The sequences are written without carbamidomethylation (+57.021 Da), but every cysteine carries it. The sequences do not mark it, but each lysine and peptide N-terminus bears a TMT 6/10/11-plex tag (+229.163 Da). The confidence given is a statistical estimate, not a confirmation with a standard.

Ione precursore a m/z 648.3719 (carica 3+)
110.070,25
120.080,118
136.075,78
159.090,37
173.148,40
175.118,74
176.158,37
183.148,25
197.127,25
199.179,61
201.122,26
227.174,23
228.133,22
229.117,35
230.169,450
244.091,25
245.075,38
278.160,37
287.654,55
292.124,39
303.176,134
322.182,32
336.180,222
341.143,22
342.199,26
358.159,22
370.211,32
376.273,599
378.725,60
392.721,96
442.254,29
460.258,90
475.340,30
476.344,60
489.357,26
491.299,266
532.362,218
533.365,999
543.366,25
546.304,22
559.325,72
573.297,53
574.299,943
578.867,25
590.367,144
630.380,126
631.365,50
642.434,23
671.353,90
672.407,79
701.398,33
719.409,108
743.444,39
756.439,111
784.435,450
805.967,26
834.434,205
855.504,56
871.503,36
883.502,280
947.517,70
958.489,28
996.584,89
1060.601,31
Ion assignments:
376.273  y1 +K
491.299  y2 +D
590.367  y3 +V
719.409  y4 +E
834.434  y5 +D
947.517  y6 +I
1060.601  y7 +L
460.258  b2 +TE
574.299  b3 +N
671.353  b4 +P
784.435  b5 +L
883.502  b6 +V
996.584  b7 +L
701.398  y4-18
546.304  a3
756.439  a5
855.504  a6
199.179  internal LI-28
201.122  internal ID-28
227.174  internal LI
229.117  internal ID
244.091  internal EN
245.075  internal DE
341.143  internal ENP
342.199  internal LID
358.159  internal IDE
230.169  cleaved tag
Proposed peptide: TENPLVLIDEVDK (almost certain, 99%)
Modified residues: only the fixed ones; Chemical formula: C81[13C]8H149N17[15N]2O28; Matched intensity: 58%; Bonds covered: 11 of 12; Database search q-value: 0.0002; Neutral mass: 1942.094 Da; Residues whose order the peaks leave open: T1-E2

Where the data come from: They suggest casein labelled with tandem mass tags (TMT) and measured in four runs, possibly as a method or standard test. Proteolytic enzyme: trypsin. Fragmented by HCD.